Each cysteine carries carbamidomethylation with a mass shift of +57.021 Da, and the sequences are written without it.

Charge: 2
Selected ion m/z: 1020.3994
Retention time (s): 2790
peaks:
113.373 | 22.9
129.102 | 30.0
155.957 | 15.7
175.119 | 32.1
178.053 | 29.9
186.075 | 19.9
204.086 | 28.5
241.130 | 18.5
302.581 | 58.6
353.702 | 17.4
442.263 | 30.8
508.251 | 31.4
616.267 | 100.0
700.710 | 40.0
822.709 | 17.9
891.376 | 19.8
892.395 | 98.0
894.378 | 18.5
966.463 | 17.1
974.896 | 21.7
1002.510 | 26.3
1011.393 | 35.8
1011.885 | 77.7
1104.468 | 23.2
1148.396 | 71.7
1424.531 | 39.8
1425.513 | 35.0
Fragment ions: y_1 175.119; b_2-NH3 241.130; b_5 616.267; y_6 892.395; parent-H2O(2+) 1011.393; parent-NH3(2+) 1011.885; y_8 1104.468; b_9 1148.396; y_10 1424.531
Candidate peptides:
#1 TRNEDCCPDFWSHCR 90%
Mods: only the fixed ones; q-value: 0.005; Precursor neutral mass: 2038.784 Da

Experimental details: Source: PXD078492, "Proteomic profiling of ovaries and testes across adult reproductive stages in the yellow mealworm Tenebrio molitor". Sample source (organism): Tenebrio molitor. Sample details: material: ovary; time: 1 days post-eclosion. For digestion, trypsin was used. Fragmentation was carried out by HCD, with Q Exactive HF as the instrument.